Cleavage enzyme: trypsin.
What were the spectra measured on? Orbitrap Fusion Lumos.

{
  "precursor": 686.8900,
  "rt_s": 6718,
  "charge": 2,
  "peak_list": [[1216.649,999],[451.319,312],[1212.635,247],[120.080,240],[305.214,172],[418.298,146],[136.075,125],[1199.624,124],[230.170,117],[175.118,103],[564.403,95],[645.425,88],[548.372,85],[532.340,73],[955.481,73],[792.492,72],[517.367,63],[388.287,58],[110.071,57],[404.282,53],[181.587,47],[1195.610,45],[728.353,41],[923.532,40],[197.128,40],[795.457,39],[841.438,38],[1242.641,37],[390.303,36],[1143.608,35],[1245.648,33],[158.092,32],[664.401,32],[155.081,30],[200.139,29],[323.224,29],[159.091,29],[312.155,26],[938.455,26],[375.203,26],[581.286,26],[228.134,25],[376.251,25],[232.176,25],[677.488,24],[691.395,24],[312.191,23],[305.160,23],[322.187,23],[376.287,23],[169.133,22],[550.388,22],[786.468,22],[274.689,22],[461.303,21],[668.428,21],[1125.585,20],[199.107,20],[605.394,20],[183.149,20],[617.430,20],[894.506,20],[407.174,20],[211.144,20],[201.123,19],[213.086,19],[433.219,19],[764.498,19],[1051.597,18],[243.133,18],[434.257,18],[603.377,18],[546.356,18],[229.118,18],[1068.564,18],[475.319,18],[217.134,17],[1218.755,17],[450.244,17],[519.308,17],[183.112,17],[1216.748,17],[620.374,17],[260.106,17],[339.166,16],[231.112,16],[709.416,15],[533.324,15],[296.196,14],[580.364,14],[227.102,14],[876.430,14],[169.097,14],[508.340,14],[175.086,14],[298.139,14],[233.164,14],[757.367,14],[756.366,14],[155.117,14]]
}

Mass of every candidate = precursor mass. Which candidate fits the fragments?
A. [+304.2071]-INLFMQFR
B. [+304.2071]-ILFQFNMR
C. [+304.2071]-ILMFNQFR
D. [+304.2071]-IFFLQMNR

Candidate A, [+304.2071]-INLFMQFR.

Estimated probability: 99%
Explained peaks: imm F at 120.08, y1-NH3 at 158.09, y1 at 175.12, y2-NH3 at 305.16, tag ion at 305.21, y2 at 322.19, internal-NLF at 375.20, a1 at 390.30, internal-FMQ at 407.17, b1 at 418.30, y3-NH3 at 433.22, y3 at 450.24, b2 at 532.34, y4 at 581.29, a3 at 617.43, b3 at 645.43, y5 at 728.35, a4 at 764.50, b4 at 792.49, y6 at 841.44, b5 at 923.53, y7-NH3 at 938.46, y7 at 955.48, b6 at 1051.60